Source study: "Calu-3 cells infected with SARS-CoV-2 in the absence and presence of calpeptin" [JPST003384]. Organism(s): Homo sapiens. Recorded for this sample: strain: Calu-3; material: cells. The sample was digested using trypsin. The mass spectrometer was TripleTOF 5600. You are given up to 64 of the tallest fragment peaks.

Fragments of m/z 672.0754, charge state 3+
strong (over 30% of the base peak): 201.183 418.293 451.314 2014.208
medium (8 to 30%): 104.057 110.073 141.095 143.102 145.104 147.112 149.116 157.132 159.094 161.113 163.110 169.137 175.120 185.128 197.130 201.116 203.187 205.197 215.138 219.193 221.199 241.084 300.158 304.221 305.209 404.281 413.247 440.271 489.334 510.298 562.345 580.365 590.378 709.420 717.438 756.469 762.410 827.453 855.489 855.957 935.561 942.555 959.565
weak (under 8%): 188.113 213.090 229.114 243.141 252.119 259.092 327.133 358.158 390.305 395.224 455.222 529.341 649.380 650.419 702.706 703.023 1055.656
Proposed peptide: [iTRAQ8plex]-LALDIEIATYRK[iTRAQ8plex] (99%)
Precursor mass error: -2.0 ppm
Matched intensity: 28%
Backbone bonds with an ion: 6 of 11
Observed mass: 2013.204 Da
Order not shown by the fragments: L3-D4, I5-E6, A8-R11
Fragment assignments:
mz,ion
2014.208,precursor
451.314,y1
418.293,b1
717.438,b4
489.334,b2
305.209,whole tag
942.555,y5
959.565,b6
590.378,y2-NH3
390.305,a1
649.380,y8 2+
1055.656,y6